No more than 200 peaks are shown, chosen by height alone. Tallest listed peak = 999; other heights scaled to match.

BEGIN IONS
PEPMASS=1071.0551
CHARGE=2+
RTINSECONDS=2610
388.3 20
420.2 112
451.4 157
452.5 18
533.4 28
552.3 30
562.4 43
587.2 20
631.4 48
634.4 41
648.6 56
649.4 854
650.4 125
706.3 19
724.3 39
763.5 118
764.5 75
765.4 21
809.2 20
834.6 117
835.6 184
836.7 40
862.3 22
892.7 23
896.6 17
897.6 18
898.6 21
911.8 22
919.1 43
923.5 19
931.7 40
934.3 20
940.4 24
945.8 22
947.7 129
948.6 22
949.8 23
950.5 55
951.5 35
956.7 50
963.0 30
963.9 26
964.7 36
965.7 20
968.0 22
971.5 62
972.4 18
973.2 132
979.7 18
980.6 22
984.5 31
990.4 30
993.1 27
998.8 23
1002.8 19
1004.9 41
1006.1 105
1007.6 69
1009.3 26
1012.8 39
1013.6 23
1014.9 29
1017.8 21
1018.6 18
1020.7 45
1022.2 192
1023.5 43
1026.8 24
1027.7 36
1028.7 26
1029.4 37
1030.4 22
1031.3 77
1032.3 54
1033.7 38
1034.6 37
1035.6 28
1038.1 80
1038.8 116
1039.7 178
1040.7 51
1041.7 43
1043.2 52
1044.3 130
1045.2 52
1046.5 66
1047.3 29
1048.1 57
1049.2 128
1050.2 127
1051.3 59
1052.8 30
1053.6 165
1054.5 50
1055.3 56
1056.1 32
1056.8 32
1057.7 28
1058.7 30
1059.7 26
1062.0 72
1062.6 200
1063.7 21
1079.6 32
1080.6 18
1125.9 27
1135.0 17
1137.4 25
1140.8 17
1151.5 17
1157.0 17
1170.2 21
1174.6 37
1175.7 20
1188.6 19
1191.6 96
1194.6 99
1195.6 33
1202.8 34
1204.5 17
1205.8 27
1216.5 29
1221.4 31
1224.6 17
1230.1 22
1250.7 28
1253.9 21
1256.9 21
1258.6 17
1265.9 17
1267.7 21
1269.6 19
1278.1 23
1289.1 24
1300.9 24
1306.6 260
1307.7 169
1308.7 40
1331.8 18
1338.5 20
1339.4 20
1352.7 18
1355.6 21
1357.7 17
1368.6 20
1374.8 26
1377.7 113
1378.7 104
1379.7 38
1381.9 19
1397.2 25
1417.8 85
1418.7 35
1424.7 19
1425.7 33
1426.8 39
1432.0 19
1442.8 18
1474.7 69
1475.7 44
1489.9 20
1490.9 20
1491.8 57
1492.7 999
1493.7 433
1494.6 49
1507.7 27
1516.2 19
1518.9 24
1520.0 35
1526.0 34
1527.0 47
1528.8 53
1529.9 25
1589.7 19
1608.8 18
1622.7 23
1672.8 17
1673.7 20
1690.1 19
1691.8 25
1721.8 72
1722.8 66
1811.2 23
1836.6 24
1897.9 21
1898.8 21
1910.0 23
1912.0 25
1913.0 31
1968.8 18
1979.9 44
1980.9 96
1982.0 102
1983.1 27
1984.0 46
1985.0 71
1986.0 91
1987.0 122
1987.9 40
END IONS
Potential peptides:
* [+304.2071]-DLTEALDEDADPTK[+304.2071], 0.99
Formula: C79[13C]14H151N17[15N]4O35 | Explained intensity: 41% | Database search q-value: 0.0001 | Taxon: Homo sapiens | Stretches of unproven order: none
Peak labels: 1492.7 = b11, 649.4 = y3, 1493.7 = b11 M+1, 1306.6 = b9, 835.6 = y5, 1307.7 = y9, 451.4 = y1, 947.7 = b6, 650.4 = y3 M+1, 763.5 = b4, 834.6 = b5, 1377.7 = b10, 420.2 = b1, 1194.6 = y8, 1191.6 = b8, 764.5 = y4, 1474.7 = b11-H2O, 950.5 = y6, 631.4 = y3-H2O, 1475.7 = b11-H2O M+1, 634.4 = b3, 836.7 = y5 M+1, 1308.7 = y9 M+1, 951.5 = y6 M+1, 1195.6 = y8 M+1, 1079.6 = y7, 552.3 = y2, 533.4 = b2, 948.6 = b6 M+1, 765.4 = y4 M+1, 1080.6 = y7 M+1, 452.5 = y1 M+1

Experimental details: The sample was sourced from Homo sapiens. The sample: strain: HEK293T; material: cultured cells; extract: AHA-labelled newly synthesized proteins, streptavidin enrichment. Protein digestion was performed with trypsin. Measured on Orbitrap Fusion Lumos (CID). MS2 resolution: low (0.5 m/z tolerance).